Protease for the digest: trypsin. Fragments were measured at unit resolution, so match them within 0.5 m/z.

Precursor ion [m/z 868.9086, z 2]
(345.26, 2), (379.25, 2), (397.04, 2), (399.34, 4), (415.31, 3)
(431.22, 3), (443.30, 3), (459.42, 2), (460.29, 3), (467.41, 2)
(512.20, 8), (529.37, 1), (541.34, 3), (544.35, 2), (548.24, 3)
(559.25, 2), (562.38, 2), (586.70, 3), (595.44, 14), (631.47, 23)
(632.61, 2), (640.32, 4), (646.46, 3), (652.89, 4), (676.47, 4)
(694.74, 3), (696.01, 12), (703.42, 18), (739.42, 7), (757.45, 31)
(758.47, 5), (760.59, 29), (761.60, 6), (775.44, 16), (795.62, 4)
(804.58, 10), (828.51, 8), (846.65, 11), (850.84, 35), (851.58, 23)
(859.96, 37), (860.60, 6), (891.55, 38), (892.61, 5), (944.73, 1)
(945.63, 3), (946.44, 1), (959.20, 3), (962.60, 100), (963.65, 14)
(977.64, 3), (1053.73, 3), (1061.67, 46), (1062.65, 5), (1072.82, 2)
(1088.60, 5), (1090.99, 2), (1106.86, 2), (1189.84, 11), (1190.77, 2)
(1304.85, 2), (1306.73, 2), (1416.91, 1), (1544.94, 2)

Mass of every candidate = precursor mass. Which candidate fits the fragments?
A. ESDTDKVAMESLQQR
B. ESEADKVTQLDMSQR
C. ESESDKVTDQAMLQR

A, which is ESDTDKVAMESLQQR. b and y ion matches: 20 for A, 4 for B and 14 for C.

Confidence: 0.99
Fragment annotation: 415.31 [b4-H2O], 431.22 [y3], 544.35 [y4], 548.24 [b5], 595.44 [y10 2+], 631.47 [y5], 632.61 [y5 M+1], 652.89 [y11 2+], 676.47 [b6], 703.42 [y12 2+], 757.45 [b7-H2O], 760.59 [y6], 761.60 [y6 M+1], 775.44 [b7], 795.62 [y14-H2O 2+], 804.58 [y14 2+], 828.51 [b8-H2O], 846.65 [b8], 859.96 [precursor-H2O 2+], 891.55 [y7], 892.61 [y7 M+1], 945.63 [y8-NH3], 946.44 [y8-NH3 M+1], 962.60 [y8], 963.65 [y8 M+1], 977.64 [b9], 1061.67 [y9], 1062.65 [y9 M+1], 1088.60 [b10-H2O], 1189.84 [y10], 1190.77 [y10 M+1], 1306.73 [b12], 1544.94 [b14-H2O]